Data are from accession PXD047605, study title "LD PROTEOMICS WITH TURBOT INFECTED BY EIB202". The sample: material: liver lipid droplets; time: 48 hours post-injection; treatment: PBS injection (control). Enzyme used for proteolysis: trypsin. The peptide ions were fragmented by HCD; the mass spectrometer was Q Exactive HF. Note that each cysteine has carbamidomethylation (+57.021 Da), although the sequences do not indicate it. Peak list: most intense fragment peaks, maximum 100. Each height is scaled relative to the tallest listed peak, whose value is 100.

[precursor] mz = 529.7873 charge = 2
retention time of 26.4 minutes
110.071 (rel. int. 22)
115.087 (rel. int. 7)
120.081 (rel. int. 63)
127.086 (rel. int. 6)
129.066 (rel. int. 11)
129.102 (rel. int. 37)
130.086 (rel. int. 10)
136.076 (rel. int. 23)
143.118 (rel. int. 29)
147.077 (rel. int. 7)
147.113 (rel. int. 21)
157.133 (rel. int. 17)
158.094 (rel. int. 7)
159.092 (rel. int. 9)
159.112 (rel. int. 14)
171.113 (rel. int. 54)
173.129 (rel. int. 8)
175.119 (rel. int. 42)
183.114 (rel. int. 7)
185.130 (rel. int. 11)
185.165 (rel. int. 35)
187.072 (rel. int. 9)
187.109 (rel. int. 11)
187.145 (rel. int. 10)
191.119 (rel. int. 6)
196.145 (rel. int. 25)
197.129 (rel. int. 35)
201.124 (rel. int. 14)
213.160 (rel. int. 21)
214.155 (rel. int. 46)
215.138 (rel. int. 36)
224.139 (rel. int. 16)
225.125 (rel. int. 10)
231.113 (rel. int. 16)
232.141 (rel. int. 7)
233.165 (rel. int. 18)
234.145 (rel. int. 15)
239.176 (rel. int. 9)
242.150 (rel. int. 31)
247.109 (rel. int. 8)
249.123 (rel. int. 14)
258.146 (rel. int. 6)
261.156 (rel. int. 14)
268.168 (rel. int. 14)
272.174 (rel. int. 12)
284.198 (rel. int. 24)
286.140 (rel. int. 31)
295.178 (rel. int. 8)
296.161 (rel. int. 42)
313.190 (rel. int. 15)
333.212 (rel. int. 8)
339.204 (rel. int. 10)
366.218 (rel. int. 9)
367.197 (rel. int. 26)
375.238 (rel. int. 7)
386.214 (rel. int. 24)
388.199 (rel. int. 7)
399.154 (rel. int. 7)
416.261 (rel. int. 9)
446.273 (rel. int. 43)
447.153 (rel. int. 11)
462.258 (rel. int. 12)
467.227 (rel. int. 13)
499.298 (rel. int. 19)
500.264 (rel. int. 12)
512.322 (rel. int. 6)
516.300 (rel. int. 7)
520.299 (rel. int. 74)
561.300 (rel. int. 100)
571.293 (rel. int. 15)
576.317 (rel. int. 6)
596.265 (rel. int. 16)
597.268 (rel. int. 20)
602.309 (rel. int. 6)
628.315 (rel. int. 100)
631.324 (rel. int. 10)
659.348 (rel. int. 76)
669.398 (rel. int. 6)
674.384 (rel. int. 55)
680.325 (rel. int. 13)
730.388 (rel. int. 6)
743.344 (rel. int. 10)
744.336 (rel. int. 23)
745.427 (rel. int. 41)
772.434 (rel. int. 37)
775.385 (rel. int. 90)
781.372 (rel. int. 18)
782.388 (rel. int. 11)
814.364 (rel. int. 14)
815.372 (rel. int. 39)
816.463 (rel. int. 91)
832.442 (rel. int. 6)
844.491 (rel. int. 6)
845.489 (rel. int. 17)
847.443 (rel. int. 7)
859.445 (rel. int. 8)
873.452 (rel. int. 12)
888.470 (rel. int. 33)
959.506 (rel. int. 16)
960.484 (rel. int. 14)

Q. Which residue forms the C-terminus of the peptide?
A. The residue is arginine (R).

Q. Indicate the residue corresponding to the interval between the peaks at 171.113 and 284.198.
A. The step is 113.085; leucine or isoleucine (L/I) has residue mass 113.084 and matches it.

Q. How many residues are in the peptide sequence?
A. It has 10 residues.

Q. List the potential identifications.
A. {"VALFGANPNR": "fairly high"}

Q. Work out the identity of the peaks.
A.
mz,ion
175.119,y1 +R
386.214,y3 +PN
571.293,y5 +AN
628.315,y6 +G
775.385,y7 +F
388.199,y7^2
888.470,y8 +L
959.506,y9 +A
171.113,b2 +VA
284.198,b3 +L
158.094,y1-NH3
143.118,a2
120.081,Imm-F
Another precursor seems to contribute: QLAALDAISR/2 at m/z 529.30, with b2 242.150, b3 313.190, y3 375.238, y4 446.273, y5 561.300, y6 674.384, y8 816.463